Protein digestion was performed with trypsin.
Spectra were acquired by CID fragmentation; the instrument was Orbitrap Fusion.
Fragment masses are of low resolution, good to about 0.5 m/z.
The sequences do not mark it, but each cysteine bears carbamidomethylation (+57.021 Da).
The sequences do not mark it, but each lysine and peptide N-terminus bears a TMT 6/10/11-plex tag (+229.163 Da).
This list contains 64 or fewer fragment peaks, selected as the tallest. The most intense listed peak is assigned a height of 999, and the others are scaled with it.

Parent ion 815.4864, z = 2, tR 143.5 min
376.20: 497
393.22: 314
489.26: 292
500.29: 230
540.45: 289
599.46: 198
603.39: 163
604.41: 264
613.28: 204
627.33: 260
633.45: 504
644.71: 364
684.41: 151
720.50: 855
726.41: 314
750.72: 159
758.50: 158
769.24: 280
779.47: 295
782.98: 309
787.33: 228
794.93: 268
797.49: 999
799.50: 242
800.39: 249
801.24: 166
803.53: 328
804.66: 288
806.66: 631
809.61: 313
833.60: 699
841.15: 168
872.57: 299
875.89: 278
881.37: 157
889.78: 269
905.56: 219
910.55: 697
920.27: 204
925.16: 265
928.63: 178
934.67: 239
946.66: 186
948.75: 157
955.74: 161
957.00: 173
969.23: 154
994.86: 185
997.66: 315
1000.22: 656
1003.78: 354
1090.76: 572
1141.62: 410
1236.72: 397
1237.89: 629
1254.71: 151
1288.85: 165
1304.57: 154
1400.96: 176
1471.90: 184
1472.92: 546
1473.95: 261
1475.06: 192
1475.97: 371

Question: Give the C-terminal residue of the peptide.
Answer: Lysine, symbol K.

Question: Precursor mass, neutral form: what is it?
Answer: Take the m/z, subtract 1.00728, multiply what remains by 2, and you get 1628.958 Da.

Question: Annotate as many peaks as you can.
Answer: 797.49 [b5]; 720.50 [y5]; 833.60 [y6]; 910.55 [b6]; 806.66 [p-H2O^2+]; 1237.89 [y10]; 1090.76 [y9]; 633.45 [y4]; 376.20 [y1]; 1141.62 [b9]; 1236.72 [b10-H2O]; 1003.78 [y8]; 997.66 [b7]; 393.22 [b1]; 779.47 [b5-H2O]; 540.45 [b2]; 627.33 [b3]; 599.46 [a3]; 946.66 [y7]; 928.63 [y7-H2O]; 1254.71 [b10]; 684.41 [b4]

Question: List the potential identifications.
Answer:
1. YFSGLLSGSIK (99%)

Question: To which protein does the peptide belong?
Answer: Tensin-1 (TNS1, Q9HBL0), residues 293 to 303.